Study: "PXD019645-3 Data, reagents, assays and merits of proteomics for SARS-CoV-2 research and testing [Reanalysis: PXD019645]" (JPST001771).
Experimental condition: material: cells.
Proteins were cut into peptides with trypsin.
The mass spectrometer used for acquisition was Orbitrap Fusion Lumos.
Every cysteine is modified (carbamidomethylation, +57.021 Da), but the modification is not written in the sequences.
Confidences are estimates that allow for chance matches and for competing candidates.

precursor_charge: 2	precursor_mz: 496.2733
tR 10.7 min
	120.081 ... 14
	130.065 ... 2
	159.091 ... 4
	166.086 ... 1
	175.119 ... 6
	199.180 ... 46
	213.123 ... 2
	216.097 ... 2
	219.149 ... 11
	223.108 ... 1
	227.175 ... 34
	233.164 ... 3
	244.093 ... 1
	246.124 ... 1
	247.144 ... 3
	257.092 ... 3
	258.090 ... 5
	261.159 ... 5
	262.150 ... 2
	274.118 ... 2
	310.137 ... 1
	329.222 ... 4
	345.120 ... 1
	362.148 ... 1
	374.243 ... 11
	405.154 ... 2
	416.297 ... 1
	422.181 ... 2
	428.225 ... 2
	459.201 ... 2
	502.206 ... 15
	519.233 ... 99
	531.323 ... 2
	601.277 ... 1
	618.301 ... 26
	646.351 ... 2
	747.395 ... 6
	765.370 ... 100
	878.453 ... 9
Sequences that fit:
1. LLFVPCSR (0.99)
Modifications: only the fixed ones
Chemical formula: C45H74N12O11S
Precursor mass error: -0.0 ppm
Bond coverage: 7 of 7
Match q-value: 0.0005
Neutral mass: 990.532 Da
Peak assignments: 765.370 (y6) | 519.233 (y4) | 199.180 (a2) | 227.175 (b2) | 618.301 (y5) | 502.206 (y4-NH3) | 120.081 (Imm-F) | 219.149 (internal-FV-CO) | 374.243 (b3) | 878.453 (y7) | 175.119 (y1) | 258.090 (internal-PC) | 261.159 (internal-LF) | 233.164 (internal-LF-CO) | 247.144 (internal-FV) | 422.181 (y3) | 405.154 (y3-NH3) | 262.150 (y2) | 601.277 (y5-NH3) | 345.120 (internal-PCS)